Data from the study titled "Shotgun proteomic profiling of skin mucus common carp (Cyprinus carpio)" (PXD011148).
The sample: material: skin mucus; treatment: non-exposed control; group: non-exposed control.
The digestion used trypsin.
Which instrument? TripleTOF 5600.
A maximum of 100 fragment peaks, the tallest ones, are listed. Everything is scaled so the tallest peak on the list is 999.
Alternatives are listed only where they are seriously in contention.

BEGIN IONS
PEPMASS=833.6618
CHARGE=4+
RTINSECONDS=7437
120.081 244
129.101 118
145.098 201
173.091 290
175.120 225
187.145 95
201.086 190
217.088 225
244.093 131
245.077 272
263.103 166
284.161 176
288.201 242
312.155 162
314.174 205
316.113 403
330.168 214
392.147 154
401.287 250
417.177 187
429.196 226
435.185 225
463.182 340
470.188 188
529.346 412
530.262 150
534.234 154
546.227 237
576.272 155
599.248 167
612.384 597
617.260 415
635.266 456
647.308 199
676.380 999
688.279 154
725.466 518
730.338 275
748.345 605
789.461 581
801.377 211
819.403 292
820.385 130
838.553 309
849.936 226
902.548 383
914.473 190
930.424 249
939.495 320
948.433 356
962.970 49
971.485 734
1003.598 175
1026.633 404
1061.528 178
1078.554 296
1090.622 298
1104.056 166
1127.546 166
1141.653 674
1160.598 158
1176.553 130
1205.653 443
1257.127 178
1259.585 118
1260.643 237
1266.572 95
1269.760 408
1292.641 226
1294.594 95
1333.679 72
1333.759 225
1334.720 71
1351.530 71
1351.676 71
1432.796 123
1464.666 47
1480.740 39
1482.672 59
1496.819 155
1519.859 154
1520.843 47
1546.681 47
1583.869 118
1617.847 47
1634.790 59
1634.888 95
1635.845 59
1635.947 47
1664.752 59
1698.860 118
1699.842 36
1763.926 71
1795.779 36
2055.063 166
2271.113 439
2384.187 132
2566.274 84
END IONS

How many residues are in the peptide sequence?
Residue count: 29.

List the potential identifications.
TAFDEAIAELDTLNEDSYKDSTLIM(ox)QLLR
Probability correct: 99%

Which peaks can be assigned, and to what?
676.380: y5 | 971.485: y16(2+) | 1141.653: y10-CH4SO | 748.345: b7 | 612.384: y5-CH4SO | 789.461: y6 | 725.466: y6-CH4SO | 635.266: b6 | 1205.653: y10 | 2271.113: y19 | 617.260: b6-H2O | 529.346: y4 | 1269.760: y11-CH4SO | 1026.633: y9-CH4SO | 316.113: int(DEA) | 902.548: y7 | 948.433: b9 | 463.182: int(AFDE) | 838.553: y7-CH4SO | 1090.622: y9 | 1078.554: y18(2+) | 819.403: b8 | 173.091: b2 | 730.338: b7-H2O | 245.077: int(DE) | 401.287: y3 | 930.424: b9-H2O | 120.081: imm. F | 288.201: y2 | 546.227: b5-H2O | 1260.643: y22-CH4SO(2+) | 429.196: int(DEAI) | 849.936: y14(2+) | 1292.641: y22(2+) | 175.120: y1 | 435.185: b4 | 1333.759: y11 | 330.168: int(LDT) | 801.377: b8-H2O | 145.098: a2 | 201.086: int(EA) | 914.473: y15(2+) | 417.177: b4-H2O | 1061.528: b10 | 1257.127: y21(2+) | 1003.598: y8 | 1127.546: y19-NH3(2+) | 263.103: int(FD) | 2055.063: y17 | 312.155: int(LDT-H2O) | 1496.819: y12 | 392.147: int(FDE) | 2384.187: y20 | 244.093: int(NE) | 1176.553: b11 | 1259.585: b12-H2O | 1583.869: y13 | 1698.860: y14 | 2566.274: y22-H2O | 1763.926: y15-CH4SO | 962.970: y16-NH3(2+)

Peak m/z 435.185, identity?
m/z 435.185 is labelled b4, which refers to the first 4 residues (TAFD), charge 1+.

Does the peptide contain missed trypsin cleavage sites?
Yes; the enzyme missed 1, after K19.